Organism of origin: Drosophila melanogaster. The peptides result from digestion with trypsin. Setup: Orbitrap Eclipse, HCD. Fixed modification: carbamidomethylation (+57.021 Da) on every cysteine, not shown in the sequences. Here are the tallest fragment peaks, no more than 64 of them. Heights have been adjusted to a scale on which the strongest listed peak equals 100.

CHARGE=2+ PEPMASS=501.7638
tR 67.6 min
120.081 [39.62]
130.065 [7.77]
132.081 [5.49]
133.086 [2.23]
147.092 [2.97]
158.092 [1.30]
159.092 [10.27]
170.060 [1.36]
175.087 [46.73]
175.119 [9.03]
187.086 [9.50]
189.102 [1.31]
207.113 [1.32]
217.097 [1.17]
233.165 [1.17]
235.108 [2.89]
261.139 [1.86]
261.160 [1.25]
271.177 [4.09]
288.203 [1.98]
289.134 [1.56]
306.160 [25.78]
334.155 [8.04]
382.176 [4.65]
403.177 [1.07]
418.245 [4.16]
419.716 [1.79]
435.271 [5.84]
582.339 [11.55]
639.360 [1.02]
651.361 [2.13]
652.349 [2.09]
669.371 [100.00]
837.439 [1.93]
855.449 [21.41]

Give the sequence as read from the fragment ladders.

The 2+ precursor ion, m/z 501.7638, has neutral mass 1001.513 Da.

The y-ion series, read from the C-terminus, with a start of 19.018 (water plus a proton):
y1 175.119: +156.101 = R
y2 288.203: +113.084 = L/I
y3 435.271: +147.068 = F
y4 582.339: +147.068 = F
y5 669.371: +87.032 = S
y6 855.449: +186.078 = W
MH+ - last y ion: 147.07 = F

The match is the peptide FWSFFLR. Its calculated mass is 1001.512 Da. These steps cannot tell L from I.

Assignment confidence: high, 99%
Labelled peaks: y1 (175.119), y2 (288.203), y3 (435.271), y4 (582.339), y5 (669.371), y6 (855.449), b2 (334.155), y1-NH3 (158.092), y2-NH3 (271.177), y3-NH3 (418.245), y5-H2O (651.361), y5-NH3 (652.349), y6-H2O (837.439), y6-NH3(2+) (419.716), b3-H2O (403.177), a2 (306.160), SF-CO internal (207.113), SF-H2O internal (217.097), FL-CO internal (233.165), SF internal (235.108), FL internal (261.160), SFF internal (382.176), imm. F (120.081), imm. W (159.092)